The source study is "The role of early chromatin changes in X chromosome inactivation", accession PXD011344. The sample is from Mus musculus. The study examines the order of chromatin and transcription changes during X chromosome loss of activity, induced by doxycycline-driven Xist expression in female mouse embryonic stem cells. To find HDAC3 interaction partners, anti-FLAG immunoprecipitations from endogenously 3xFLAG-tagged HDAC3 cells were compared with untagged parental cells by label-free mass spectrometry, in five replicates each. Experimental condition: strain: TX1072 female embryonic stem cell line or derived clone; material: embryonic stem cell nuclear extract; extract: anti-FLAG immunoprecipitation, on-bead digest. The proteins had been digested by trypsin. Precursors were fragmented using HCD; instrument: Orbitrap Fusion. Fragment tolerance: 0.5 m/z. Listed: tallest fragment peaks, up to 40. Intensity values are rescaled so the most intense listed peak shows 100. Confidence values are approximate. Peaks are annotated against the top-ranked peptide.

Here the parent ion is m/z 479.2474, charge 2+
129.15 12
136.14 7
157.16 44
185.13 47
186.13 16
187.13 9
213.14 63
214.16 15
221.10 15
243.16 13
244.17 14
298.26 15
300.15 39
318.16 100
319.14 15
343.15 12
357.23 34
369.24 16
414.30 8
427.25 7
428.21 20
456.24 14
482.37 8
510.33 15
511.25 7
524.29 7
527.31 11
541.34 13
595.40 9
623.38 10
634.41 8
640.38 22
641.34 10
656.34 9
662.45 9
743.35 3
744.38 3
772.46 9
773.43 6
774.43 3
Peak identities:
| m/z | ion |
|---|---|
| 221.10 | y2 |
| 318.16 | y3 |
| 185.13 | b2 |
| 298.26 | b3 |
| 427.25 | b4 |
| 541.34 | b5 |
| 640.38 | b6 |
| 300.15 | y3-H2O |
| 524.29 | b5-NH3 |
| 623.38 | b6-NH3 |
| 157.16 | a2 |
| 641.34 | b6 iso1 |
Proposed peptide: ALIENVPDS
Assignment confidence: 99%
Modifications: none; Elemental formula: C41H68N10O16; Theoretical neutral mass: 956.4815 Da; Mass error: -1.3 ppm; Bond coverage: 6 of 8; Source protein: Mitochondrial fission regulator 1 (Mtfr1, Q99MB2); Protein positions: 320-328; Observed mass: 956.480 Da; Residues the ladder does not order: A1-L2, D8-S9